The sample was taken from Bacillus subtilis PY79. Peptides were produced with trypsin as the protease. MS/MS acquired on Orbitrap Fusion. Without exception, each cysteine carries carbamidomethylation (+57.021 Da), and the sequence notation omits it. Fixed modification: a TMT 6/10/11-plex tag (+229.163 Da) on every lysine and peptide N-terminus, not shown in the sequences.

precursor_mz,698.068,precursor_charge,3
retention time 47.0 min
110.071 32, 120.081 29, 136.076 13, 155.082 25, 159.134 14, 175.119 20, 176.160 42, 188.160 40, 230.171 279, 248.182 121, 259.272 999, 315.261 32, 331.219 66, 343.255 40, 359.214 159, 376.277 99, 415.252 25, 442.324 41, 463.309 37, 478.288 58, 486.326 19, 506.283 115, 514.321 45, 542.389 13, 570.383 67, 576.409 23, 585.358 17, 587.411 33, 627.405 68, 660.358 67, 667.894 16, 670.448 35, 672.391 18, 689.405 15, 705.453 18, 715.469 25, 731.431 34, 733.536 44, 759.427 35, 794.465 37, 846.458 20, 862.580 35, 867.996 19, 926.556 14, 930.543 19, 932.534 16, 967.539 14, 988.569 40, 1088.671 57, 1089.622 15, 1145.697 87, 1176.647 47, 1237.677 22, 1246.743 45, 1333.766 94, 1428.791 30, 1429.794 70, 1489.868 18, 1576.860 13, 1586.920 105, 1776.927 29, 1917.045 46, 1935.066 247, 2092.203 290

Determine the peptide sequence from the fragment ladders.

Precursor at m/z 698.068 and 3+, hence neutral mass 2091.182 Da.

y series, C-terminal residue first, counted from water plus a proton (19.018):
y1 376.277: +357.259 = K(+229.16)
y2 733.536: +357.259 = K(+229.16)
y3 862.580: +129.044 = E
y5 1088.671: +226.091 = perhaps E + P (order unknown)
y6 1145.697: +57.026 = G
y7 1246.743: +101.046 = T
y8 1333.766: +87.023 = S
y ion 1489.868: +156.102 = perhaps R, or G + V (order unknown)
y ion 1586.920: +97.052 = P
From the last y ion to the whole peptide (MH+): 505.27 = perhaps E + F, after taking off the terminal +229.16 (order unknown)

With a proton (1.007) as the starting point, the b ladder from the N-terminus reads:
b1 359.214: +358.207 = E with the terminal +229.16
b2 506.283: +147.069 = F
b4 660.358: +154.075 = perhaps G + P (order unknown)
b5 759.427: +99.069 = V
b6 846.458: +87.031 = S

The complement of y 1489.868 lies 57.03 from b 660.358: G

These singly charged ions give only part of the sequence: EFPGVSTG{226.091}EKK.

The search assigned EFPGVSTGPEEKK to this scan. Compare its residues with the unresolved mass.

226.091 = PE (calculated 226.095)
The peptide's calculated mass is 2091.182 Da.

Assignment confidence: 99%
Matched peaks: {"parent": 2092.20, "intact tag": 230.17, "b1": 359.21, "b2": 506.28, "y11": 1586.92, "y1": 376.28, "y8": 1333.77, "y6": 1145.70, "b4": 660.36, "a1": 331.22, "a2": 478.29, "y5": 1088.67, "y7": 1246.74, "y2": 733.54, "b5": 759.43, "y3": 862.58, "a5": 731.43, "F immonium": 120.08, "b6": 846.46, "y10": 1489.87}